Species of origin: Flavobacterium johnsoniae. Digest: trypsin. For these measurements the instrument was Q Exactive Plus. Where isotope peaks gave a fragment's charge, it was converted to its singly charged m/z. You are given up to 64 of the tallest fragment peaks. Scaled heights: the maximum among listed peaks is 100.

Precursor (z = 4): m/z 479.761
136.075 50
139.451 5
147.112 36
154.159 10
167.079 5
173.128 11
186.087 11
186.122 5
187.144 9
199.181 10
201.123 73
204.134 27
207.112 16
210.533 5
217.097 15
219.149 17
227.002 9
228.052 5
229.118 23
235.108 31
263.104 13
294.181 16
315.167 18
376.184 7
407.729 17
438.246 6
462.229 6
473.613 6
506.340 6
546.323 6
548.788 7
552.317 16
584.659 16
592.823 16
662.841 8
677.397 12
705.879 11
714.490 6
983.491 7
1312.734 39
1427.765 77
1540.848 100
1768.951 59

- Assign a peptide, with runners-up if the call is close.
  FDILDKNERPAATLQGK (confident)

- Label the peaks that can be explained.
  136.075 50 unassigned
139.451 5 unassigned
147.112 36 y1
154.159 10 unassigned
167.079 5 unassigned
173.128 11 unassigned
186.087 11 int(QG)
186.122 5 y2-H2O
187.144 9 unassigned
199.181 10 unassigned
201.123 73 int(DI-CO)
204.134 27 y2
207.112 16 unassigned
210.533 5 unassigned
217.097 15 unassigned
219.149 17 unassigned
227.002 9 unassigned
228.052 5 unassigned
229.118 23 int(DI)
235.108 31 a2
263.104 13 b2
294.181 16 unassigned
315.167 18 y3-NH3
376.184 7 b3
407.729 17 unassigned
438.246 6 y12³⁺
462.229 6 unassigned
473.613 6 unassigned
506.340 6 unassigned
546.323 6 y5
548.788 7 unassigned
552.317 16 unassigned
584.659 16 unassigned
592.823 16 y11²⁺
662.841 8 unassigned
677.397 12 unassigned
705.879 11 y13-NH3²⁺
714.490 6 unassigned
983.491 7 unassigned
1312.734 39 y12
1427.765 77 y13
1540.848 100 y14
1768.951 59 y16

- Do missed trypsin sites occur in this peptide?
  n = 1; after K6.

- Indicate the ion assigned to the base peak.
  It is y14 at m/z 1540.848: the last 14 residues (LDKNERPAATLQGK), charge 1+.

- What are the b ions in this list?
  b2 and b3.